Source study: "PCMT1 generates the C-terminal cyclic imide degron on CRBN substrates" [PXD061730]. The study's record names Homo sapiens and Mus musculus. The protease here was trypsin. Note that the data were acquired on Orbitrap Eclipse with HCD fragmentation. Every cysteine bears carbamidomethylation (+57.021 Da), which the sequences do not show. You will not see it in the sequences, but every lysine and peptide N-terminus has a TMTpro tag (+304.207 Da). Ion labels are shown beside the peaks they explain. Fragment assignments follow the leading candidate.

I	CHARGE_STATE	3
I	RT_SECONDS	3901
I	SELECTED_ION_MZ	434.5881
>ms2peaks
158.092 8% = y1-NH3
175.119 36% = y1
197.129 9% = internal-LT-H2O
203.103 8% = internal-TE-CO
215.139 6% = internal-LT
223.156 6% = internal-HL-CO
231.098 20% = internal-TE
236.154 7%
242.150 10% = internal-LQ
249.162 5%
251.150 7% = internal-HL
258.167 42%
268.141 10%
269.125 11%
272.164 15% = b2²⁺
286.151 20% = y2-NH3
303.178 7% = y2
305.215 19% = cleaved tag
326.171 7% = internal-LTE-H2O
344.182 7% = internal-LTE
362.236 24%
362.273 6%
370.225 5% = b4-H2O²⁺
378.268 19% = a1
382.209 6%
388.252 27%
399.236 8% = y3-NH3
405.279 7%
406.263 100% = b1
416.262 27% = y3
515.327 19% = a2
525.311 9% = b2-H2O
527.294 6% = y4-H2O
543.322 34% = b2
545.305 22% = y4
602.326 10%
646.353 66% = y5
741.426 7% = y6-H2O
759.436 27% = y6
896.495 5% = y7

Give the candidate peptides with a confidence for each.
1. THLTELQR	99%

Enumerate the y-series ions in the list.
y1, y2, y3, y4, y5, y6 and y7.

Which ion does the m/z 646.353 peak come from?
Peak m/z 646.353 -> y5: the last 5 residues (TELQR), charge 1+.

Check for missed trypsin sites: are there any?
No.

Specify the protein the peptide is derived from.
2-oxoglutarate dehydrogenase complex component E1 (OGDH, Q02218, Homo sapiens), residues 1001 to 1008 (other genes whose proteins hold it: 1).